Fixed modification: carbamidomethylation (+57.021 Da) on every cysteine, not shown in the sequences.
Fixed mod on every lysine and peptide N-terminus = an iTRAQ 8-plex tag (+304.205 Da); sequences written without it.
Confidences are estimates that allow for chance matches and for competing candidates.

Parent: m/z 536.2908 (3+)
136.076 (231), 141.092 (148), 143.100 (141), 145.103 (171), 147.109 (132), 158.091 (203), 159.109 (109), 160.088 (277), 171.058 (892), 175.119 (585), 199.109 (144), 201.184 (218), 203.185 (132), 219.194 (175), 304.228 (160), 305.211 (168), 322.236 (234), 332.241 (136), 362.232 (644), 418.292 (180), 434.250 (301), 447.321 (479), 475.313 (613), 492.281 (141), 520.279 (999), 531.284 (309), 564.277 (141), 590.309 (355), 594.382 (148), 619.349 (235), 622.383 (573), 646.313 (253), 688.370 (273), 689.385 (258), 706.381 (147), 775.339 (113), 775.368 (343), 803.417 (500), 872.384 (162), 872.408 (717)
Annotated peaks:
872.408  y7
362.232  b1
475.313  b2
175.119  y1
622.383  b3
447.321  a2
531.284  y4
646.313  y5
158.091  y1-NH3
305.211  whole tag
594.382  a3
Top hit: GLFLPEDENLR
Assignment confidence: confident
Next best: none found
Molecular formula: C65[13C]7H115N18[15N]O22
Theoretical neutral mass: 1605.8669 Da
Precursor error: -10.2 ppm
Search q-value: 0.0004
Neutral mass: 1605.851 Da

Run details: The sample analysed here came from Mus musculus. The sample: material: cultured fibroblast cells; time: 24 h treatment; medium: DMEM with 10% fetal bovine serum; mixed in run: normal NIH-3T3 and Ras-transformed NIH-3T3 cells treated with vehicle (DMSO), geldanamycin, PU-H71 or pochoxime A. enzyme=trypsin. Source instrument: TripleTOF 5600.